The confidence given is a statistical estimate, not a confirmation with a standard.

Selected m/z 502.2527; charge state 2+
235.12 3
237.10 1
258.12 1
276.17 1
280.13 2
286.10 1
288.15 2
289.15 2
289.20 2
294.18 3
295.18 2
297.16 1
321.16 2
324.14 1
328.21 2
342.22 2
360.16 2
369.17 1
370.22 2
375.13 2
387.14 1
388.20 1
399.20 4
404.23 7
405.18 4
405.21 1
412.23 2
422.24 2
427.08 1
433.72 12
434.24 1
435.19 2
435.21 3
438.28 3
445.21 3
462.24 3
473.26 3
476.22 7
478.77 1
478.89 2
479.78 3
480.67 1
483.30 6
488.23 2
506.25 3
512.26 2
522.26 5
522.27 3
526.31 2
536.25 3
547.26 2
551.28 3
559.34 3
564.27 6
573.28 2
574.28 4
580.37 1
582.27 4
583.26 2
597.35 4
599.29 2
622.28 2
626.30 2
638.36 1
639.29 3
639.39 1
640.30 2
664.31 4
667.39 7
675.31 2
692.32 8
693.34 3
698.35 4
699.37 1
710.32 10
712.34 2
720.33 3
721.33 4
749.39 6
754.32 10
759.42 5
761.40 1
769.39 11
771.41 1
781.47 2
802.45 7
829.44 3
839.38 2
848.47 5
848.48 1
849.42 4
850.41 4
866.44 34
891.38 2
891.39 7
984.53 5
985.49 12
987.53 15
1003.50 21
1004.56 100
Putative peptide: HPAFEQFK (99%)
PTMs: none | Molecular formula: C48H66N12O12 | Calculated monoisotopic mass: 1002.4923 Da | Error: -1.5 ppm | Explained intensity: 30% | Cleavages seen: 6 of 7 | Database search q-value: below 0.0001 | Protein: Uncharacterized protein (CCNA_01464, A0A0H3C7E2) | Taxon: Caulobacter vibrioides
What each peak is:
y7: 866.44
precursor: 1003.50
y7(2+): 433.72
y6: 769.39
b6: 710.32
b6-H2O: 692.32
int AFEQ: 476.22
y3-H2O: 404.23
b5: 582.27
y5: 698.35
y7-NH3: 849.42
int PAFEQF: 720.33
y4: 551.28
y2: 294.18
b4-H2O: 435.21
b2: 235.12
b3-H2O: 288.15
b7-H2O: 839.38
y3: 422.24
y3-NH3: 405.21
Probably co-isolated: RVNIPSYR [z=2] - b3 370.22, b4 483.30, b6 667.39, y6 749.39, y7 848.47

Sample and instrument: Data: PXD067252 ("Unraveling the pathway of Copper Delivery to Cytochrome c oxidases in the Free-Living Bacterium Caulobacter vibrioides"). Sample from Caulobacter vibrioides NA1000. Enzymatic digestion was performed using trypsin. Data were collected on timsTOF Pro.